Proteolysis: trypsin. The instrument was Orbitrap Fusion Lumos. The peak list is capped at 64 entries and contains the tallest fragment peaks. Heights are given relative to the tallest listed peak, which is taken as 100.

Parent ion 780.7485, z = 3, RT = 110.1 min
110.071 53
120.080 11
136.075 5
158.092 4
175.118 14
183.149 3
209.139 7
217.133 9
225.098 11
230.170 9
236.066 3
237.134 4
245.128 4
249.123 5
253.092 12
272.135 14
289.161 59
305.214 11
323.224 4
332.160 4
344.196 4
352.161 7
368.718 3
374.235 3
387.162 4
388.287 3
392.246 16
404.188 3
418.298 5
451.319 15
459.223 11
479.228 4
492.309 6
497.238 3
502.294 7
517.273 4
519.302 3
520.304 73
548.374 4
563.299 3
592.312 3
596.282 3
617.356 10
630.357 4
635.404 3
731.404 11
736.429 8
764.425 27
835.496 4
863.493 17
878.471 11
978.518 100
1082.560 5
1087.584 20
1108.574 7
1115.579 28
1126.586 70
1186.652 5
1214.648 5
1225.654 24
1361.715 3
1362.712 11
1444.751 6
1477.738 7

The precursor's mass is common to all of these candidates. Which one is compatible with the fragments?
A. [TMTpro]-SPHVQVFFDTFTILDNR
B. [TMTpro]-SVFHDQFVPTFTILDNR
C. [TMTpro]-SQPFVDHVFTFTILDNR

(C)
Looking at matched b and y ions, we get 9 for A, 9 for B and 20 for C.

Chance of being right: 0.99
Fragment annotation:
mz,ion
978.518,b6
520.304,b2
1126.586,y9
289.161,y2
110.071,Imm-H
1115.579,b7
764.425,b4
1225.654,y10
1087.584,a7
863.493,b5
392.246,b1
272.135,y2-NH3
175.118,y1
253.092,DH internal
1362.712,y11
878.471,y7
225.098,DH-CO internal
731.404,y6
120.080,Imm-F
305.214,intact tag
459.223,PFVD internal
617.356,b3
217.133,PF-CO internal
736.429,a4
209.139,HV-CO internal
502.294,b2-H2O
1477.738,y12
352.161,VDH internal
1108.574,y9-H2O
492.309,a2
1444.751,b10-H2O
1214.648,b8
1186.652,a8
249.123,FT internal
237.134,HV internal
245.128,PF internal
835.496,a5
344.196,PFV internal
630.357,y5
517.273,y4
387.162,y3-NH3
158.092,y1-NH3
404.188,y3
497.238,FTFT internal
596.282,PFVDH internal
1361.715,b9